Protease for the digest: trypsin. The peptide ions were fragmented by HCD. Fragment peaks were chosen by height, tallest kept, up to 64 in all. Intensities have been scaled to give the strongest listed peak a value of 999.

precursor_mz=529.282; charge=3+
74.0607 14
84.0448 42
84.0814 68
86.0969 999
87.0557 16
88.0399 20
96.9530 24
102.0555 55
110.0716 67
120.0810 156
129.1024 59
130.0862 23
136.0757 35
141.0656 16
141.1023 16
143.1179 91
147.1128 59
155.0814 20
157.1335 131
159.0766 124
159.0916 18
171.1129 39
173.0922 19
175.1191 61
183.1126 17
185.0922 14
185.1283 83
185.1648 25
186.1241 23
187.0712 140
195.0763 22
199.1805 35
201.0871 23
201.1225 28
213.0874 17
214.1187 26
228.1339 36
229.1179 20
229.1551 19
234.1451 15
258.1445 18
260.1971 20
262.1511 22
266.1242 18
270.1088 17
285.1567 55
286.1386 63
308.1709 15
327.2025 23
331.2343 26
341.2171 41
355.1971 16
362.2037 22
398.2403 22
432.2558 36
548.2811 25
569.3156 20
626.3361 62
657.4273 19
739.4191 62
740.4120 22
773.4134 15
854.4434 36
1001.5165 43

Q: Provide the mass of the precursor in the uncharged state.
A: 1584.824 Da, which is the difference m/z − 1.00728 multiplied by 3.

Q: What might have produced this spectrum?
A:
* LAETGIFDLGHAVSR (0.99)

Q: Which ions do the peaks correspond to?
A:
immonium L/I: 86.0969
immonium F: 120.0810
a2: 157.1335
internal TG: 159.0766
internal GI-CO: 143.1179
b2: 185.1283
immonium H: 110.0716
internal DLG: 286.1386
y7: 739.4191
y6: 626.3361
y1: 175.1191
immonium E: 102.0555
y9: 1001.5165
immonium E-H2O: 84.0448
internal GI: 171.1129
y8: 854.4434
y4: 432.2558
internal DL-CO: 201.1225
internal AE: 201.0871
y2: 262.1511
internal DL: 229.1179
y5: 569.3156
immonium D: 88.0399
internal AE-CO: 173.0922
internal GHA: 266.1242
internal AVS: 258.1445
internal TG-H2O: 141.0656
internal LGH: 308.1709
immonium T: 74.0607